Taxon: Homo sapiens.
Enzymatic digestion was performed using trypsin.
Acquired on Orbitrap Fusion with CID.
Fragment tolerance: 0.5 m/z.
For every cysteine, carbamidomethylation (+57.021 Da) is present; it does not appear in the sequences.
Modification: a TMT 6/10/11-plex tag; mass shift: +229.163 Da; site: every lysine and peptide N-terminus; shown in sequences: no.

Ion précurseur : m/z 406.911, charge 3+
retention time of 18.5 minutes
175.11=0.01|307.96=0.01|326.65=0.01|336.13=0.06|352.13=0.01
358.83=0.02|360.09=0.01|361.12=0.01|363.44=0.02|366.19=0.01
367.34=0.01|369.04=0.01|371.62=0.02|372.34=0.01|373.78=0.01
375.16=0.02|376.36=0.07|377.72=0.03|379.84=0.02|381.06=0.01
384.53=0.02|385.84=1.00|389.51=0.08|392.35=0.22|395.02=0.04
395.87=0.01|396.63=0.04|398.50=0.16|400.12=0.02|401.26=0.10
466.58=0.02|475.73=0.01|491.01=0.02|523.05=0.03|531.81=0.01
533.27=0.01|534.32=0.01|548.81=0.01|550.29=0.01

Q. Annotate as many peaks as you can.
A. 523.05 [b7 2+]; 401.26 [prec-H2O 3+]

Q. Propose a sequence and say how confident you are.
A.
* RVEAM[Oxidation]VIR (0.95)

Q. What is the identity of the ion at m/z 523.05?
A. The ion observed at m/z 523.05 is b7 2+. It represents the first 7 residues (RVEAMVI), charge 2+.

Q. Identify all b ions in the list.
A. b7.